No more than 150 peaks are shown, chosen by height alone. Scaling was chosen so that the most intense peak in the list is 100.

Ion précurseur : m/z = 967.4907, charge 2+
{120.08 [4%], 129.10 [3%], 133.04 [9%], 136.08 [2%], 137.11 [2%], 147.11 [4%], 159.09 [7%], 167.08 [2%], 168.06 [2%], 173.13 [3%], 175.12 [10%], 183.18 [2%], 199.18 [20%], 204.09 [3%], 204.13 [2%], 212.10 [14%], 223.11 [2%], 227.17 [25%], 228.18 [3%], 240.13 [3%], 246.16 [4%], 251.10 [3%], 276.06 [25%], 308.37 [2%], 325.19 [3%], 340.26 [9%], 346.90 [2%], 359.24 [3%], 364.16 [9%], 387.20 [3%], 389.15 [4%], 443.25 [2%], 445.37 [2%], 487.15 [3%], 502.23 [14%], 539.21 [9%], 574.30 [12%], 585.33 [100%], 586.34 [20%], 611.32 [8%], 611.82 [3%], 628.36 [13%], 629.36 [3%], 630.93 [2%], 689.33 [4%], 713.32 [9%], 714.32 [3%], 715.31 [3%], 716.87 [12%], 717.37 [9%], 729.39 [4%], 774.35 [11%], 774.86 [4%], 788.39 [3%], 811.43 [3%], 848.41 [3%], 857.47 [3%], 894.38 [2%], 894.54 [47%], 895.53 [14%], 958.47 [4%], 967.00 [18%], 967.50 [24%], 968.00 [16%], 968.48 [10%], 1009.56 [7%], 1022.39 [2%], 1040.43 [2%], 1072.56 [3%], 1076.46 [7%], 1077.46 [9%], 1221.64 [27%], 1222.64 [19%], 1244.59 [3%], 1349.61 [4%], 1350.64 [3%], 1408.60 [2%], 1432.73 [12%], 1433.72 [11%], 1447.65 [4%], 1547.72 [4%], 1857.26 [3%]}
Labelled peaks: 175.12 y1 +R, 246.16 y2 +A, 359.24 y3 +I, 585.33 y5 +PE, 894.54 y8 +PLV, 1009.56 y9 +D, 1221.64 y11 +PD, 611.32 y11^2, 1432.73 y13 +PN, 716.87 y13^2, 227.17 b2 +LL, 387.20 b3 +C(+57.02), 502.23 b4 +D, 713.32 b6 +PN, 1040.43 b9 +PDD, 1349.61 b12 +PLV, 199.18 a2, 958.47 prec-H2O^2, 212.10 internal PN, 276.06 internal C(+57.02)D, 389.15 internal LC(+57.02)D, 487.15 internal C(+57.02)DPN, 133.04 Imm-C(cam), 228.18 b2 iso1, 586.34 y5 iso1, 611.82 y11^2 iso1, 714.32 b6 iso1, 717.37 y13^2 iso1, 895.53 y8 iso1, 1222.64 y11 iso1, 1433.72 y13 iso1
Sequences that fit:
1. LLC(+57.02)DPNPDDPLVPEIAR - 0.99
Modifications: carbamidomethylation on C3
Chemical formula: C84H136N22O28S
Theoretical neutral mass: 1932.9615 Da
Intensity explained: 63%
Measured neutral mass: 1932.967 Da
Order not fixed by the main ion series: P5-N6, P7-D8, P10-V12, P13-E14

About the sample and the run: Species of origin: Homo sapiens. Sample details: material: colorectal tissue, microdissected cells (FFPE); clinical group: cancer. MS2 fragmentation method: HCD.